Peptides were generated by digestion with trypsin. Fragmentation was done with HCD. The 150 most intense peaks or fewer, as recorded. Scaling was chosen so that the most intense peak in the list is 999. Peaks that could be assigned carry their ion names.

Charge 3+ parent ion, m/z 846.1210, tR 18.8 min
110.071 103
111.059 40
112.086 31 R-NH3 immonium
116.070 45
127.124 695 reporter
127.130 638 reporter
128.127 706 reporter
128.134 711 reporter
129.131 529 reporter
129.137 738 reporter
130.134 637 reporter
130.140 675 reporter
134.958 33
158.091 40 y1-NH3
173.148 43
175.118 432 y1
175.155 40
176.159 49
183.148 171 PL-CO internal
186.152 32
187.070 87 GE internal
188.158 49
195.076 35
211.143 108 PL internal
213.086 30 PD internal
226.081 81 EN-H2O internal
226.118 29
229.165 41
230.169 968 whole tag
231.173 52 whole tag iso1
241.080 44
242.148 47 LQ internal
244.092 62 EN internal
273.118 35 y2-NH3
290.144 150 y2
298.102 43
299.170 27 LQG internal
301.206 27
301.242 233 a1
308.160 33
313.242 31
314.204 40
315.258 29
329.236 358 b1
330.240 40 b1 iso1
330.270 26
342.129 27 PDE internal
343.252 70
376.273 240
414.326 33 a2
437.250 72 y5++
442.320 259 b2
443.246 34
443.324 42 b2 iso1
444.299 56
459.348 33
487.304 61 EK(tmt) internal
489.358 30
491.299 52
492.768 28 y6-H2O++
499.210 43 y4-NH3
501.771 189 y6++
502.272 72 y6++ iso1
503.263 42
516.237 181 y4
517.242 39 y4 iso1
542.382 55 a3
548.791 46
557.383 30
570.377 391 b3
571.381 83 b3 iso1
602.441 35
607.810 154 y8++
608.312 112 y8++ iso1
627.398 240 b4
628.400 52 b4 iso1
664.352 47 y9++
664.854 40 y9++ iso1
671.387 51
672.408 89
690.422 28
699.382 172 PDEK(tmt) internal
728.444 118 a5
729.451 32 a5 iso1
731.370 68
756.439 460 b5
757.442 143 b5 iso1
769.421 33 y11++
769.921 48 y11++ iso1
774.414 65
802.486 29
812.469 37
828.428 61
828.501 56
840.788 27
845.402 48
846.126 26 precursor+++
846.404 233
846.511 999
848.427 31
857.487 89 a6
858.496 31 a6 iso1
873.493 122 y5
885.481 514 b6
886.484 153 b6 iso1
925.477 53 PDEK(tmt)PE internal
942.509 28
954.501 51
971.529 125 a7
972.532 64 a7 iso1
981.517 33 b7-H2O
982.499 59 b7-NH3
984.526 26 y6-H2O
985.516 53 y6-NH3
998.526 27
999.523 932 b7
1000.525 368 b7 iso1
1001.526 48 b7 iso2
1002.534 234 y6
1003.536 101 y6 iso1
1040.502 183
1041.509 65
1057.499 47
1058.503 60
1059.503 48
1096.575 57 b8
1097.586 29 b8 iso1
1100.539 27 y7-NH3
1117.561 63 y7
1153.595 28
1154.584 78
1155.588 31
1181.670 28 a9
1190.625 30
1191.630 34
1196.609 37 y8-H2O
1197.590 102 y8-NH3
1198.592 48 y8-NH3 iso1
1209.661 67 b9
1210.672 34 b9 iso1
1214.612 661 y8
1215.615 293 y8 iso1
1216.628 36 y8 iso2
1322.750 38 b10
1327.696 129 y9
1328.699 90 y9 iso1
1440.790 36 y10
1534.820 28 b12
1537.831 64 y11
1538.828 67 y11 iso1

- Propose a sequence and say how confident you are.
  (tmt)-VLQGEENPLLPDEK(tmt)PEDR
Match confidence: 99%